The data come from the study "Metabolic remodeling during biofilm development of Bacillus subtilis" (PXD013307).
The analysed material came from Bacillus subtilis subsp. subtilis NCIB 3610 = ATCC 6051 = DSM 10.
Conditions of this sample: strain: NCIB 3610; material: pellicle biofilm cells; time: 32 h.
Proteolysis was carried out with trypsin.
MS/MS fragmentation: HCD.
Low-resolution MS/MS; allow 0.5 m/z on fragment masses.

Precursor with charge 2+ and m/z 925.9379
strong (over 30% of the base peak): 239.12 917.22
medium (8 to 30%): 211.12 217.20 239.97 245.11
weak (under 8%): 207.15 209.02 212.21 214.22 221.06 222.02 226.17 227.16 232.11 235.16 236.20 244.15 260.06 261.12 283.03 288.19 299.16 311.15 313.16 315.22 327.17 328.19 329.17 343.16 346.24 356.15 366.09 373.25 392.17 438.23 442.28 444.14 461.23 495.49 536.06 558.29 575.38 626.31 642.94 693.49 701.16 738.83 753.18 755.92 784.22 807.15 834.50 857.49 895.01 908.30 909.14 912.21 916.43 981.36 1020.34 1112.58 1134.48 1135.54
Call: HTPFFSNYRPQFYF (prob. 90%)
Modified residues: none
Chemical formula: C92H115N21O21
Theoretical neutral mass: 1849.8576 Da
Error: +1.9 ppm
Matched intensity: 50%
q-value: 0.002
From protein: Elongation factor Tu (tuf, P33166)
Residues: 322-335
Neutral mass: 1849.861 Da
Residues whose order the peaks leave open: H1-T2, P3-S6, N7-F12, Y13-F14
Peak annotations: 211.12 a2; 221.06 b2-H2O; 239.12 b2; 311.15 y2-H2O; 329.17 y2; 917.22 parent-H2O²⁺; 1134.48 y8; 1135.54 y8+i